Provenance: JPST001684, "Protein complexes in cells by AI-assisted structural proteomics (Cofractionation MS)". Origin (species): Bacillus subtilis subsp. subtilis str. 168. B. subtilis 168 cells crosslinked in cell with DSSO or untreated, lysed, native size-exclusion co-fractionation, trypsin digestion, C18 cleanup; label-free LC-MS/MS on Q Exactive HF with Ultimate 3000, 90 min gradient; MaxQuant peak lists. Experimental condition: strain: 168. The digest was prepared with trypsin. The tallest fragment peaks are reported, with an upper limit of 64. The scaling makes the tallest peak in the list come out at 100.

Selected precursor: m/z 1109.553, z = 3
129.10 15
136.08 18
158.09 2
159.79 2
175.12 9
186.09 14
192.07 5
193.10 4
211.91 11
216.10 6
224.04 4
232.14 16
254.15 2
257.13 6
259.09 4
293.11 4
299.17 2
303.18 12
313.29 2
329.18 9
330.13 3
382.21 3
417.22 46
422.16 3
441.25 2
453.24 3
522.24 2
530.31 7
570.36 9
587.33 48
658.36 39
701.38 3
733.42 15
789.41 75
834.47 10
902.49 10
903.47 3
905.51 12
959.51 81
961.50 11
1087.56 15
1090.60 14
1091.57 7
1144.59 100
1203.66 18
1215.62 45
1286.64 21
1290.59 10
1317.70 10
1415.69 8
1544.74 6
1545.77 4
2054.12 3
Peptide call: KITNLYTAGQINGTSGYEEAAGQGIMAGINAGR
Confidence: confident, 99%
Modifications: none
Monoisotopic mass: 3325.6361 Da
Intensity explained: 86%
Species: Bacillus subtilis
Measured neutral mass: 3325.637 Da
Order taken from the database: K1-L5, G9-I11, G13-Y17
Assigned peaks: immonium Y (136.08), y_1-NH3 (158.09), y_1 (175.12), internal-GQ (186.09), internal-TN (216.10), y_2 (232.14), internal-AGQ (257.13), internal-EE (259.09), internal-YE (293.11), internal-GQI (299.17), y_3 (303.18), internal-ITN (329.18), internal-EEA (330.13), y_4 (417.22), y_5 (530.31), b_5 (570.36), y_6 (587.33), y_7 (658.36), b_6 (733.42), y_8 (789.41), b_7 (834.47), y_9 (902.49), b_8 (905.51), y_10 (959.51), y_11 (1087.56), y_12 (1144.59), b_11 (1203.66), y_13 (1215.62), y_14 (1286.64), b_12 (1317.70), y_15 (1415.69), y_16 (1544.74), b_15-NH3 (1545.77)